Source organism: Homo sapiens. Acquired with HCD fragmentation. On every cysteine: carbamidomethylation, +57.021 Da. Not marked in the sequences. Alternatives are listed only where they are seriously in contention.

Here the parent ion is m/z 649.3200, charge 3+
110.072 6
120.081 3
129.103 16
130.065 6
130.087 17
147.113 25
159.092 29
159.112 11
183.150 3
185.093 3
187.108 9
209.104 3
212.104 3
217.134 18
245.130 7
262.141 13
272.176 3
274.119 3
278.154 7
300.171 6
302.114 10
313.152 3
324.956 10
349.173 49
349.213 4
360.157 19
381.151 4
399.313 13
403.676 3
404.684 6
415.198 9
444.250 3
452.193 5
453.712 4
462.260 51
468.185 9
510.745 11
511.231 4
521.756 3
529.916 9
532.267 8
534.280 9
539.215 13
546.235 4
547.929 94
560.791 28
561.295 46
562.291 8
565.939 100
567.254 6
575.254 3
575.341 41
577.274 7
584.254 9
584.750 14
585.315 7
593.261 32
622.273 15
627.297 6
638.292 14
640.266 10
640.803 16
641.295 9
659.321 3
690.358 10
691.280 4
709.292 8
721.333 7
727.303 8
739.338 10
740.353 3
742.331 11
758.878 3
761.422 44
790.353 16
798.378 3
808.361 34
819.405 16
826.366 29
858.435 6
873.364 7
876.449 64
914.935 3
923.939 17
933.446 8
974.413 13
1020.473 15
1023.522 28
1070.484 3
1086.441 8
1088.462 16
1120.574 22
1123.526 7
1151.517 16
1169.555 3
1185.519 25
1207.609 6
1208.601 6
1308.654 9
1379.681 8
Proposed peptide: VSDQHATSPFDWLLSDK
Posterior probability: 99%
Modified residues: none
Formula: C87H128N22O29
Source protein: BMP/retinoic acid-inducible neural-specific protein 3 (BRINP3, Q76B58)
Location: 35-51
Measured neutral mass: 1944.938 Da
Fragment assignments:
110.07	immonium H
120.08	immonium F
129.10	y1-H2O
130.09	y1-NH3
147.11	y1
159.09	immonium W
159.11	a2
185.09	SP internal
187.11	b2
209.10	HA internal
217.13	PF-CO internal
245.13	PF internal
262.14	y2
272.18	WL-CO internal
274.12	DW-CO internal
300.17	WL internal
302.11	DW internal
349.17	y3
360.16	PFD internal
381.15	DQH internal
404.68	b8-H2O++
415.20	DWL internal
444.25	y4-H2O
452.19	DQHA internal
462.26	y4
468.19	SDQH internal
546.24	PFDW internal
560.79	y9++
567.25	b5
575.34	y5
584.25	b11-H2O++
584.75	b11-NH3++
593.26	b11++
638.29	b6
659.32	PFDWL internal
721.33	b7-H2O
739.34	b7
758.88	y13++
761.42	y6
798.38	a8
808.36	b8-H2O
826.37	b8
858.44	y7-H2O
876.45	y7
914.94	y16-H2O++
923.94	y16++
1023.52	y8
1070.48	b10
1120.57	y9
1185.52	b11
1207.61	y10
1308.65	y11
1379.68	y12